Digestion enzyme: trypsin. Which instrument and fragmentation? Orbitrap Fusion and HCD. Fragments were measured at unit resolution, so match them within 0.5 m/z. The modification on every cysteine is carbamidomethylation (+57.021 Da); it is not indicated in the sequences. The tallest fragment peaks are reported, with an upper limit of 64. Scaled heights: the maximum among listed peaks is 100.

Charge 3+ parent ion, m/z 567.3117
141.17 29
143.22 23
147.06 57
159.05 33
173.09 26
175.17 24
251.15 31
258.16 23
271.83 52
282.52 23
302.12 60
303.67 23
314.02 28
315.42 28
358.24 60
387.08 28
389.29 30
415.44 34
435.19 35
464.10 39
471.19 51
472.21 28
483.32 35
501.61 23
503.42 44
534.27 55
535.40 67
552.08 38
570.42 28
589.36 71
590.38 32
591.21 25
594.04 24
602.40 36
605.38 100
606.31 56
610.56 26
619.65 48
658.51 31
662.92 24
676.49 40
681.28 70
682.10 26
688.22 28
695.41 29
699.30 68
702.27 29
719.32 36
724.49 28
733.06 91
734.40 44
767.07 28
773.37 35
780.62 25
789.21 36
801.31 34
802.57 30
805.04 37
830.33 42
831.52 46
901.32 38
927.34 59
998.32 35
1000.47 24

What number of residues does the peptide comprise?
16 amino acid residues.

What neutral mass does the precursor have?
It comes to 1698.913 Da, via (m/z − 1.00728) × 3.

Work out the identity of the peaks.
ion	m/z
y1	147.06
y6	681.28
y8	927.34
y8(2+)	464.10
y9	998.32
b2	251.15
b4	435.19
b5	534.27
b6	605.38
b6(2+)	303.67
b7	702.27
b8	773.37
b8(2+)	387.08
y6 13C	682.10

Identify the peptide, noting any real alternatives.
HIAIVAPAFVSQFGDK, near certain

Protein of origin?
4Fe-4S binding domain protein (HMPREF0389_01130, D6GSP3), residues 232 to 247.

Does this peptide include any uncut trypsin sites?
The peptide contains none.